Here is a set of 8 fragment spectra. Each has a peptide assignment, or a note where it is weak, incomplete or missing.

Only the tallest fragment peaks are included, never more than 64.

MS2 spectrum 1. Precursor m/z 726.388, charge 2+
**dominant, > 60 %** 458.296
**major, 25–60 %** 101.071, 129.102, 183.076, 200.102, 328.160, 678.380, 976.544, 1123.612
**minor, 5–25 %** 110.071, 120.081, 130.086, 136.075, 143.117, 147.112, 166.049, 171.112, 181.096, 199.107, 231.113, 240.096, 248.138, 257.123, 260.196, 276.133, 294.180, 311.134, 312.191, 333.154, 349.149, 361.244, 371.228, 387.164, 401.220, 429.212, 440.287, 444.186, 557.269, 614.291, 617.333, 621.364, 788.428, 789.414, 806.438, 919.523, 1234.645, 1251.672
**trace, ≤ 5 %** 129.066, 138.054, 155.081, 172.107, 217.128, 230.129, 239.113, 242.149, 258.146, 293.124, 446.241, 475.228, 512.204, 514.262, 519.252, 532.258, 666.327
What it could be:
1. AQQFGIQGYPTIK isolated at M+1 - 99%
Marked peaks:
y1+ +K: 147.11
y2+ +I: 260.20
y3+ +T: 361.24
y4+ +P: 458.30
y5+ +Y: 621.36
y6+ +G: 678.38
y7+ +Q: 806.44
y8+ +I: 919.52
y9+ +G: 976.54
y10+ +F: 1123.61
y11+ +Q: 1251.67
b2+ +AQ: 200.10
b3+ +Q: 328.16
b4+ +F: 475.23
y1-H2O+: 129.10
y1-NH3+: 130.09
y4-H2O+: 440.29
y7-H2O+: 788.43
y7-NH3+: 789.41
y11-NH3+: 1234.65
y11-H2O++: 617.33
b2-NH3+: 183.08
b3-NH3+: 311.13
a2+: 172.11
int GI-CO: 143.12
int GI: 171.11
int PT-H2O: 181.10
int PT: 199.11
int IQ: 242.15
int QF-CO: 248.14
int QQ: 257.12
int QF: 276.13
int PTI-H2O: 294.18
int PTI: 312.19
int QFG: 333.15
int QGY: 349.15
int QFGI: 446.24
imm Q: 101.07
imm F: 120.08
imm Y: 136.08

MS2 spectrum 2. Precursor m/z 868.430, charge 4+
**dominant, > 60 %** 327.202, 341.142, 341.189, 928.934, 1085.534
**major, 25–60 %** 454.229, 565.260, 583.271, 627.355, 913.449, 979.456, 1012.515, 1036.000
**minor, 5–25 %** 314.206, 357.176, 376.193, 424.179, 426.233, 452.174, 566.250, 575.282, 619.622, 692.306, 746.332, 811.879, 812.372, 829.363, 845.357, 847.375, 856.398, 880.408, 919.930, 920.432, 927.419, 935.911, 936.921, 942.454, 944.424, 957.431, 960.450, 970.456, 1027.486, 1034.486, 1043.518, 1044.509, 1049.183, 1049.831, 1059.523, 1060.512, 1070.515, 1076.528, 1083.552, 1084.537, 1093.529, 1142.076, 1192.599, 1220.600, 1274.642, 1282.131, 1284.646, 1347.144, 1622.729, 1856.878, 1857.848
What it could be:
1. IVQPEN[Deamidated]LEYTIVITPHSGEEHAVGNDTGKHGK - 65%
2. IVQ[Deamidated]PENLEYTIVITPHSGEEHAVGNDTGKHGK - 20%
3. IVQPENLEYTIVITPHSGEEHAVGNDTGKHGK isolated at M+1 - 5%
Marked peaks (top candidate):
y3+ +HGK: 341.19
y6+ +TGK: 627.36
y9+ +GND: 913.45
y10+ +V: 1012.52
y11+ +A: 1083.55
y12+ +H: 1220.60
y16++: 811.88
y17++ +H: 880.41
y18++ +P: 928.93
y18+++: 619.62
y19++ +T: 979.46
y20++ +I: 1036.00
y21++ +V: 1085.53
y22++ +I: 1142.08
y23++ +T: 1192.60
y18-H2O++: 919.93
y19-H2O++: 970.46
y20-NH3++: 1027.49
y21-H2O++: 1076.53
int TIV: 314.21
int VQPE: 454.23
y18-H2O++ iso1: 920.43

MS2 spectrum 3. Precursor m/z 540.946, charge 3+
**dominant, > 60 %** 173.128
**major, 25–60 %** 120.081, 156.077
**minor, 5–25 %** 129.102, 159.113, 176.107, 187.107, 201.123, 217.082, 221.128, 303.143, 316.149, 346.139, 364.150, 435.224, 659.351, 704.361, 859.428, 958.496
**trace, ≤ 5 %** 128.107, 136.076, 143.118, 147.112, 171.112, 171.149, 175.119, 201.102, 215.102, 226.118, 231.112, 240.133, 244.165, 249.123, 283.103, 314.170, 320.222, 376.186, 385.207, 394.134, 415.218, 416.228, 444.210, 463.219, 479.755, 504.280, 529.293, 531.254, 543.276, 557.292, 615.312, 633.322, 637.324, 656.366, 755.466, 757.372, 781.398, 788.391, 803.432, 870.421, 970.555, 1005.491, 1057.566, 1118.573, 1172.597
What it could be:
1. SLFTDVVAEKDLFH - 99%
Marked peaks:
y1+ +H: 156.08
y2+ +F: 303.14
y3+ +L: 416.23
y4+ +D: 531.25
y5+ +K: 659.35
y6+ +E: 788.39
y7+ +A: 859.43
y8+ +V: 958.50
y8++: 479.76
y9+ +V: 1057.57
y10+ +D: 1172.60
y11++ +T: 637.32
b2+ +SL: 201.12
a2+: 173.13
int VA-CO: 143.12
int VA: 171.11
int DV-CO: 187.11
int DV: 215.10
int TD: 217.08
int FT-CO: 221.13
int FT-H2O: 231.11
int FT: 249.12
int DVV: 314.17
int TDV: 316.15
int FTD-H2O: 346.14
int FTD: 364.15
int DLF: 376.19
int DVVA: 385.21
int TDVV: 415.22
int AEKD: 444.21
int FTDV: 463.22
int KDLF: 504.28
imm F: 120.08

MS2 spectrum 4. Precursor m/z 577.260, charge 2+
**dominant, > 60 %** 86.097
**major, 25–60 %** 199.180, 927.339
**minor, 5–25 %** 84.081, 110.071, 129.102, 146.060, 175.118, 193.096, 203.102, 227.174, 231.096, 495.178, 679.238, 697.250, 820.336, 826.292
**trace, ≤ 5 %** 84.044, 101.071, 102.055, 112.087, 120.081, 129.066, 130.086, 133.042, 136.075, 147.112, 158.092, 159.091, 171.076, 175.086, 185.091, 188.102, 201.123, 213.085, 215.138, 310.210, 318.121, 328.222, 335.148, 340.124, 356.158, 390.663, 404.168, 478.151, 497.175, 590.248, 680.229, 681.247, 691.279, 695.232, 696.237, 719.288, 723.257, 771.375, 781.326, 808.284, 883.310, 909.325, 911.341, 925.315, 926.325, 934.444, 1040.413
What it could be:
1. LITEW[Oxidation]C[Carbamidomethyl]C[Carbamidomethyl]R - 75%
Marked peaks:
y1+ +R: 175.12
y2+ +C[Carbamidomethyl]: 335.15
y3+ +C[Carbamidomethyl]: 495.18
y4+ +W[Oxidation]: 697.25
y5+ +E: 826.29
y6+ +T: 927.34
b2+ +LI: 227.17
b3+ +T: 328.22
y1-NH3+: 158.09
y2-NH3+: 318.12
y3-NH3+: 478.15
y4-H2O+: 679.24
y4-NH3+: 680.23
y5-H2O+: 808.28
y6-H2O+: 909.33
b3-H2O+: 310.21
a2+: 199.18
int TE-CO: 203.10
int TE-H2O: 213.09
int IT: 215.14
int TE: 231.10
imm E-H2O: 84.04
imm L/I: 86.10
imm E: 102.06
imm R-NH3: 112.09
imm C(cam): 133.04
imm W: 159.09

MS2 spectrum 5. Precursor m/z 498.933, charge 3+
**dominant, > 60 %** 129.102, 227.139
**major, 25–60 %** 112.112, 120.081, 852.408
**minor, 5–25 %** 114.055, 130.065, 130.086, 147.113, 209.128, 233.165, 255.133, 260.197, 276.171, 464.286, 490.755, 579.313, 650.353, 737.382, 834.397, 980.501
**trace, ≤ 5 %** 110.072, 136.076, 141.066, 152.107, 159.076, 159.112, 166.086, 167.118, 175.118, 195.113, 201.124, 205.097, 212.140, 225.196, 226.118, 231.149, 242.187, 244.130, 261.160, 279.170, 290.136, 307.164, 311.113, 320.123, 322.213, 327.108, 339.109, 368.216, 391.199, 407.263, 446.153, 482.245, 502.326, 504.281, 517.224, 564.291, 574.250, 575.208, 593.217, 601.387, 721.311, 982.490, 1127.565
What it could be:
1. [Delta:H(2)C(2)]-DLLFKDSADGFLK - 85%
Marked peaks:
y1+ +K: 147.11
y2+ +L: 260.20
y3+ +F: 407.26
y4+ +G: 464.29
y5+ +D: 579.31
y6+ +A: 650.35
y7+ +S: 737.38
y8+ +D: 852.41
y9+ +K: 980.50
y9++: 490.76
y10+ +F: 1127.57
y10++: 564.29
b2+ +[Delta:H(2)C(2)]-DL: 255.13
b3+ +L: 368.22
y1-H2O+: 129.10
y1-NH3+: 130.09
y2-H2O+: 242.19
y8-H2O+: 834.40
y9-NH3++: 482.25
a1+: 114.06
a2+: 227.14
int SA-H2O: 141.07
int SA: 159.08
int GF: 205.10
int LF-CO: 233.17
int KD: 244.13
int LF: 261.16
int FK: 276.17
int DGF: 320.12
int FKD: 391.20
int LFKD: 504.28
imm F: 120.08

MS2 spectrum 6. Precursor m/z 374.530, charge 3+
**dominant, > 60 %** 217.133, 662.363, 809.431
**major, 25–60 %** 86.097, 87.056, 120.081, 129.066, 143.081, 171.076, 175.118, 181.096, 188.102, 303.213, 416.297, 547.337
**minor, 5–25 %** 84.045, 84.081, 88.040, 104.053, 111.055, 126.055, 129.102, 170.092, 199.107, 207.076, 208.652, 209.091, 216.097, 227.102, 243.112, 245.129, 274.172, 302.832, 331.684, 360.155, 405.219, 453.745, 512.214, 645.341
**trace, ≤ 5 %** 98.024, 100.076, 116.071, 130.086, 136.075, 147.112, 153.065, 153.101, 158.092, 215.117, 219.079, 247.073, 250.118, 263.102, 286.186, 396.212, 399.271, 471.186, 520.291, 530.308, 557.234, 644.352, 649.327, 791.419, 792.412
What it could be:
1. NTPFN[Deamidated]MLKR - 99%
Marked peaks:
y1+ +R: 175.12
y2+ +K: 303.21
y3+ +L: 416.30
y3++: 208.65
y4+ +M: 547.34
y4++: 274.17
y5+ +N[Deamidated]: 662.36
y5++: 331.68
y6+ +F: 809.43
y6++: 405.22
y7++ +P: 453.75
y7+++: 302.83
b2+ +NT: 216.10
y1-NH3+: 158.09
y2-NH3+: 286.19
y3-NH3+: 399.27
y4-NH3+: 530.31
y5-NH3+: 645.34
y6-NH3+: 792.41
b5-H2O+: 557.23
a1+: 87.06
a2+: 188.10
int TP-H2O: 181.10
int TP: 199.11
int PF-CO: 217.13
int N[Deamidated]M-CO: 219.08
int PF: 245.13
int N[Deamidated]M: 247.07
int FN[Deamidated]: 263.10
int PFN[Deamidated]: 360.16
imm K-NH3: 84.08
imm L/I: 86.10
imm M: 104.05
imm F: 120.08

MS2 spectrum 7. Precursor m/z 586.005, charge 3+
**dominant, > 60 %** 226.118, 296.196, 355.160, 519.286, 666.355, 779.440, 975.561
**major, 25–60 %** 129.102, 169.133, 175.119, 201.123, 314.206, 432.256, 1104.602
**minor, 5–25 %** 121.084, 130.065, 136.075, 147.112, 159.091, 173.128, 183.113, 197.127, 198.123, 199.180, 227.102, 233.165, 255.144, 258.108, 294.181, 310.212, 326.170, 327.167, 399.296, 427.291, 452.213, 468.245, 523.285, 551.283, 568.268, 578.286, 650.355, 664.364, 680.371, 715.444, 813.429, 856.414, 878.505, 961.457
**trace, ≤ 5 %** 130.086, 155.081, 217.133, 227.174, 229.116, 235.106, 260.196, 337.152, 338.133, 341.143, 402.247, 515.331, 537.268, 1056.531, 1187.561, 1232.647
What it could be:
1. LSIIPQEPVLFSGTVR - 55%
2. LSIIPQEPVLFSGSLR - 35%
Marked peaks (top candidate):
y1+ +R: 175.12
y4+ +GTV: 432.26
y5+ +S: 519.29
y6+ +F: 666.36
y7+ +L: 779.44
y9+ +PV: 975.56
y10+ +E: 1104.60
b2+ +LS: 201.12
b3+ +I: 314.21
b4+ +I: 427.29
b2-H2O+: 183.11
b3-H2O+: 296.20
a2+: 173.13
a4+: 399.30
precursor++: 878.51
int PV-CO: 169.13
int PV: 197.13
int PQ-CO: 198.12
int II-CO: 199.18
int PQ: 226.12
int EP: 227.10
int II: 227.17
int FS: 235.11
int QE: 258.11
int PVL: 310.21
int EPV: 326.17
int PQE-H2O: 337.15
int PQE: 355.16
int PQEP: 452.21
int IPQE: 468.25
int PQEPV: 551.28
int PQEPVL: 664.36

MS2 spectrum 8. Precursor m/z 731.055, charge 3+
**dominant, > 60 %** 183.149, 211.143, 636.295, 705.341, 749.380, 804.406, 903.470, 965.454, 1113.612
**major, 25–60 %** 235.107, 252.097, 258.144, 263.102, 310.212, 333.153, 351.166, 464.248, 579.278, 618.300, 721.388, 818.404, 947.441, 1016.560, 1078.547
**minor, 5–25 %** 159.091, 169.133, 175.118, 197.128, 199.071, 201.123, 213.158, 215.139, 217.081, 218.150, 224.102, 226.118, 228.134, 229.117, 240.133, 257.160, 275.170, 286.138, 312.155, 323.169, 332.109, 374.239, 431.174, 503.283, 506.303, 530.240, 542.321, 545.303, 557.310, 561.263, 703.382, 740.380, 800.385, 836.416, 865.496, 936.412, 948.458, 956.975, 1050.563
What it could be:
1. GH[Carbamidomethyl]VIDGISELPLVVSDEVQK - 40%
2. [Carbamidomethyl]-GHVIDGISELPLVVSDEVQK - 15%
3. GHVID[Carbamidomethyl]GISELPLVVSDEVQK - 10%
Marked peaks (top candidate):
y2+ +QK: 275.17
y3+ +V: 374.24
y4+ +E: 503.28
y5+ +D: 618.30
y6+ +S: 705.34
y7+ +V: 804.41
y8+ +V: 903.47
y9+ +L: 1016.56
y10+ +P: 1113.61
y10++: 557.31
b5+: 579.28
b7+ +GI: 749.38
b8+ +S: 836.42
b9+ +E: 965.45
b10+ +L: 1078.55
y2-H2O+: 257.16
y2-NH3+: 258.14
b8-H2O+: 818.40
b9-H2O+: 947.44
int LP-CO: 183.15
int SE-H2O: 199.07
int IS: 201.12
int LP: 211.14
int VI: 213.16
int SE: 217.08
int VQ: 228.13
int ID: 229.12
int IDG: 286.14
int PLV: 310.21
int SDE: 332.11
int VSDE: 431.17

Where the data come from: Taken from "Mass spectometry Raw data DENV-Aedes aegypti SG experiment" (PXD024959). The study's record names Aedes aegypti and Dengue virus. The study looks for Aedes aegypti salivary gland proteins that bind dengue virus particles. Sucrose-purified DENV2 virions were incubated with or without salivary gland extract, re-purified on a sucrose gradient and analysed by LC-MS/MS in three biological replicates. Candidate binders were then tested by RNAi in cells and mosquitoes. The proteins were cleaved with trypsin.